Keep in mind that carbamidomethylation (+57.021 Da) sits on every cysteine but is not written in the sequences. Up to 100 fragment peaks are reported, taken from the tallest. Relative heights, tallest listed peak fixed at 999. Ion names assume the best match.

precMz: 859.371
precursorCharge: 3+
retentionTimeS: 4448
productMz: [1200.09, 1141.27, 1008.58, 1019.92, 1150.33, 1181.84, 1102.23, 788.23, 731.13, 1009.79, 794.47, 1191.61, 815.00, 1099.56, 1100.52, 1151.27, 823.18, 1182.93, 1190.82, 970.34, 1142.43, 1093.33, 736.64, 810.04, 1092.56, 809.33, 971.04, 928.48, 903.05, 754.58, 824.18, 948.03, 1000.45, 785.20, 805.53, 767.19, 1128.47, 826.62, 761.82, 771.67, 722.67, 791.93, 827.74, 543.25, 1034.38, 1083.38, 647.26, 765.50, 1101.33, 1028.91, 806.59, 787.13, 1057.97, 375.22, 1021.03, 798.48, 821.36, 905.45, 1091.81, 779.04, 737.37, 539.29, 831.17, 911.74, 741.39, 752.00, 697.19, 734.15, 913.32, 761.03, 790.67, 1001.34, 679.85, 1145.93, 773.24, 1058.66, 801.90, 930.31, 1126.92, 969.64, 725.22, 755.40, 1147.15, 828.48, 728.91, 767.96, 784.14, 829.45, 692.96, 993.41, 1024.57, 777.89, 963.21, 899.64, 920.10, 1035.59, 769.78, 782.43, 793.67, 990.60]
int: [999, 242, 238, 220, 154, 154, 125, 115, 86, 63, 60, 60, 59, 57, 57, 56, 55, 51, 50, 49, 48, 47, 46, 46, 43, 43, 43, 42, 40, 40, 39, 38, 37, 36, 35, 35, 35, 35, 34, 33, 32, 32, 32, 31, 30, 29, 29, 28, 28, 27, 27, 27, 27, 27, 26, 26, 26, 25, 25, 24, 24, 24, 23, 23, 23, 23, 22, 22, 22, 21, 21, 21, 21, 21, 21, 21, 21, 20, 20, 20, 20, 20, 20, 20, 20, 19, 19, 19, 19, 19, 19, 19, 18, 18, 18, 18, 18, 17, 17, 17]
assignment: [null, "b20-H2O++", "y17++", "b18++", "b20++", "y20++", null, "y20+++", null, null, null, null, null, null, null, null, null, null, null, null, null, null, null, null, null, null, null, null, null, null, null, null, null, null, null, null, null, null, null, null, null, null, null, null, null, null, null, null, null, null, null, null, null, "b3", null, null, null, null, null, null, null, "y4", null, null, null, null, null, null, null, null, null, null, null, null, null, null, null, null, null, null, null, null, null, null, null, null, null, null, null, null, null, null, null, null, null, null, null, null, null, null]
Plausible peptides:
* DVCSVCGAVYHKGYVNEVCTVC, probability 99%
Molecular formula: C107H166N30O36S4; Intensity explained: 23%; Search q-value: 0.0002; Protein: Putative coatomer subunit alpha (SPBPJ4664.04, Q96WV5); Residues: 1170-1191; Neutral mass: 2575.091 Da; Order not fixed by the main ion series: D1-V2, S4-V5, C6-V18, C19-T20, V21-C22

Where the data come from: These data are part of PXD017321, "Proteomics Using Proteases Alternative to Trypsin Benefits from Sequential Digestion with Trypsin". The sample material stems from Schizosaccharomyces pombe OY26. Sample conditions: strain: oy26; material: whole cell lysate; extract: in-gel digest with AspN. Protease used: Asp-N. The measurements used LTQ Orbitrap Elite as the mass spectrometer and CID for fragmentation. Fragment tolerance: 0.5 m/z.